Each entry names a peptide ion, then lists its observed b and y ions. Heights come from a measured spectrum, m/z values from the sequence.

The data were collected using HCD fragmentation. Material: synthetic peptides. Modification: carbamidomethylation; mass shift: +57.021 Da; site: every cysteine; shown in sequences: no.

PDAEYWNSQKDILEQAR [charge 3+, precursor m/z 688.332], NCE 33
[175.119,23] (y1), [213.087,96] (b2), [246.156,12] (y2), [284.124,48] (b3), [374.215,35] (y3), [413.167,36] (b4),
[486.777,12] (y8++), [503.257,49] (y4), [550.807,2] (y9++), [576.230,23] (b5), [594.323,21] (y10++), [616.341,74] (y5),
[651.344,27] (y11++), [667.786,13] (b11++), [729.425,54] (y6), [744.384,35] (y12++), [762.309,11] (b6), [825.915,50] (y13++),
[844.452,100] (y7), [876.352,5] (b7), [890.437,31] (y14++), [925.955,50] (y15++), [963.384,2] (b8), [972.547,53] (y8),
[983.469,60] (y16++), [1100.606,13] (y9), [1187.638,28] (y10), [1301.681,23] (y11), [1487.760,9] (y12)

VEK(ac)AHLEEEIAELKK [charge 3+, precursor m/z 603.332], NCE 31
[147.113,11] (y1), [229.118,24] (b2), [275.208,16] (y2), [294.689,2] (y5++), [304.164,4] (b5++), [351.231,4] (y6++),
[360.706,2] (b6++), [388.292,15] (y3), [399.224,7] (b3), [425.227,6] (b7++), [470.261,1] (b4), [480.274,2] (y8++),
[489.748,6] (b8++), [517.334,9] (y4), [554.269,11] (b9++), [588.372,38] (y5), [601.337,3] (y10++), [607.320,10] (b5),
[610.812,1] (b10++), [669.867,28] (y11++), [701.456,14] (y6), [705.385,22] (y12++), [720.404,5] (b6), [790.438,100] (y13++),
[830.498,11] (y7), [849.446,9] (b7), [854.959,89] (y14++), [959.541,12] (y8), [978.489,10] (b8), [1088.583,16] (y9),
[1107.532,28] (b9), [1201.667,15] (y10), [1220.616,2] (b10), [1338.726,6] (y11), [1409.763,2] (y12), [1420.695,2] (b12)

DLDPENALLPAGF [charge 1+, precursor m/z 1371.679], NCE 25
[391.198,19] (y4), [504.282,19] (y5), [617.366,2] (y6), [684.284,2] (b6), [755.321,26] (b7), [868.405,74] (b8),
[981.489,100] (b9), [1028.541,4] (y10), [1149.579,3] (b11), [1206.600,1] (b12)

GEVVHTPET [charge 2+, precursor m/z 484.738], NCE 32
[120.066,100] (y1), [187.071,92] (b2), [249.108,2] (y2), [286.140,24] (b3), [312.161,1] (b6++), [346.161,26] (y3),
[360.687,3] (b7++), [385.208,4] (b4), [447.209,29] (y4), [522.267,23] (b5), [584.267,12] (y5), [623.315,45] (b6),
[683.336,10] (y6), [720.367,7] (b7), [782.404,19] (y7), [849.410,20] (b8)

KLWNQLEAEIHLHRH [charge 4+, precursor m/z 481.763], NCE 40
[156.077,100] (y1), [214.636,1] (b3++), [225.122,2] (y3++), [242.186,12] (b2), [271.658,5] (b4++), [281.664,11] (y4++),
[312.178,27] (y2), [335.687,3] (b5++), [350.194,28] (y5++), [406.736,11] (y6++), [428.266,10] (b3), [449.237,34] (y3),
[471.257,5] (y7++), [506.775,19] (y8++), [542.309,6] (b4), [562.321,56] (y4), [571.297,16] (y9++), [627.839,2] (y10++),
[670.367,10] (b5), [699.380,33] (y5), [812.464,7] (y6), [941.506,3] (y7)

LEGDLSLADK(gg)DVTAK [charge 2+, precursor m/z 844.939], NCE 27
[147.113,10] (y1), [218.150,12] (y2), [243.134,30] (b2), [300.155,9] (b3), [319.198,23] (y3), [415.182,42] (b4),
[418.266,14] (y4), [481.251,3] (y8++), [528.266,14] (b5), [533.293,16] (y5), [537.793,3] (y9++), [581.309,8] (y10++),
[615.298,16] (b6), [637.851,11] (y11++), [695.365,7] (y12++), [723.875,35] (y13++), [728.383,9] (b7), [775.431,27] (y6),
[788.397,25] (y14++), [799.420,5] (b8), [890.458,45] (y7), [914.447,5] (b9), [961.495,100] (y8), [1074.579,59] (y9),
[1156.584,4] (b10), [1161.611,98] (y10), [1271.611,6] (b11), [1274.695,22] (y11), [1370.680,4] (b12), [1389.722,5] (y12),
[1446.743,24] (y13), [1471.728,2] (b13)

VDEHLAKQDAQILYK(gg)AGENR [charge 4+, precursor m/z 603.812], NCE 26
[175.119,3] (y1), [215.103,6] (b2), [273.635,4] (y5++), [289.162,12] (y2), [344.145,2] (b3), [394.704,19] (y6++),
[397.214,2] (b7++), [412.539,2] (b11+++), [418.204,6] (y3), [461.243,3] (b8++), [475.226,73] (y4), [476.236,33] (y7++),
[481.204,4] (b4), [518.757,7] (b9++), [532.778,7] (y8++), [540.609,1] (y13+++), [546.263,100] (y5), [554.275,6] (b10++),
[583.308,1] (y14+++), [589.320,4] (y9++), [594.288,8] (b5), [606.987,3] (y15+++), [618.304,34] (b11++), [622.995,10] (b15+++),
[644.681,2] (y16+++), [646.674,4] (b16+++), [653.349,3] (y10++), [665.325,9] (b6), [674.846,45] (b12++), [688.868,2] (y11++),
[690.368,5] (y17+++), [731.388,34] (b13++), [733.382,4] (y18+++), [746.381,3] (y12++), [771.724,7] (y19+++), [788.401,15] (y6),
[793.420,4] (b7), [812.920,20] (b14++), [933.989,1] (b15++), [951.464,13] (y7), [1036.506,1] (b9), [1064.548,4] (y8),
[1107.543,1] (b10), [1235.601,2] (b11)

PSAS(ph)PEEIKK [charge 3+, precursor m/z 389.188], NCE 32
[147.113,79] (y1), [185.092,48] (b2), [194.650,12] (y3++), [256.129,10] (b3), [259.171,2] (y4++), [275.208,100] (y2),
[372.219,42] (y6++), [388.292,53] (y3), [423.128,21] (b4), [517.334,84] (y4), [646.377,40] (y5), [649.223,6] (b6),
[743.430,42] (y6), [910.428,2] (y7)

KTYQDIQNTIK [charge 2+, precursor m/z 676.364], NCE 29
[147.113,67] (y1), [230.150,39] (b2), [260.197,37] (y2), [361.245,22] (y3), [375.195,11] (b6++), [393.213,13] (b3),
[439.224,9] (b7++), [475.287,39] (y4), [480.261,4] (y8++), [496.246,15] (b8++), [521.272,9] (b4), [546.770,41] (b9++),
[561.793,9] (y9++), [603.346,39] (y5), [612.317,4] (y10++), [636.299,35] (b5), [716.430,54] (y6), [749.383,28] (b6),
[831.457,65] (y7), [877.441,26] (b7), [959.516,50] (y8), [991.484,15] (b8), [1092.532,30] (b9), [1122.579,100] (y9),
[1205.616,33] (b10), [1223.627,93] (y10)

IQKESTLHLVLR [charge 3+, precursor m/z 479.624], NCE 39
[175.119,76] (y1), [242.150,18] (b2), [288.203,26] (y2), [319.211,56] (y5++), [370.245,4] (b3), [375.753,9] (y6++),
[387.271,56] (y3), [426.277,5] (y7++), [469.793,15] (y8++), [499.287,2] (b4), [500.355,100] (y4), [525.801,7] (b9++),
[534.314,10] (y9++), [586.320,1] (b5), [598.362,12] (y10++), [637.414,62] (y5), [750.498,18] (y6), [851.546,12] (y7),
[938.578,34] (y8), [1050.594,2] (b9), [1067.621,28] (y9)

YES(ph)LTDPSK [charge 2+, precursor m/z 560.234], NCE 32
[147.113,28] (y1), [234.145,18] (y2), [293.113,21] (b2), [331.198,100] (y3), [446.225,16] (y4), [547.272,15] (y5),
[660.356,10] (y6), [827.355,18] (y7)

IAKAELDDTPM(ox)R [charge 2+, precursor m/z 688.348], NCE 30
[175.119,10] (y1), [185.128,9] (b2), [313.223,18] (b3), [384.261,40] (b4), [419.207,17] (y3), [513.303,25] (b5),
[520.255,38] (y4), [596.287,100] (y10++), [626.387,20] (b6), [631.806,48] (y11++), [635.282,28] (y5), [750.309,31] (y6),
[863.393,30] (y7), [992.435,47] (y8), [1063.472,85] (y9)

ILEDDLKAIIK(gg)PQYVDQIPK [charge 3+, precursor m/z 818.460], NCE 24
[227.175,28] (b2), [244.166,22] (y2), [485.308,5] (y4), [544.293,82] (y9++), [600.335,5] (y5), [665.362,34] (y10++),
[683.901,35] (b11++), [699.404,8] (y6), [862.467,18] (y7), [878.012,12] (y14++), [898.488,14] (b8), [934.554,11] (y15++),
[1011.572,27] (b9), [1049.581,16] (y17++), [1087.578,100] (y9), [1105.607,21] (b18++), [1114.102,61] (y18++), [1124.656,40] (b10),
[1170.644,11] (y19++), [1366.794,30] (b11), [1442.800,9] (y11)

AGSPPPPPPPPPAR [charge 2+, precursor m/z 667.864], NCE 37
[175.119,6] (y1), [216.098,4] (b3), [313.151,6] (b4), [343.209,1] (y3), [366.214,65] (y7++), [410.203,8] (b5),
[414.740,81] (y8++), [440.262,7] (y4), [463.266,71] (y9++), [507.256,1] (b6), [511.793,42] (y10++), [537.314,23] (y5),
[560.319,16] (y11++), [634.367,41] (y6), [731.420,69] (y7), [828.473,83] (y8), [925.525,100] (y9), [1022.578,62] (y10),
[1119.631,2] (y11)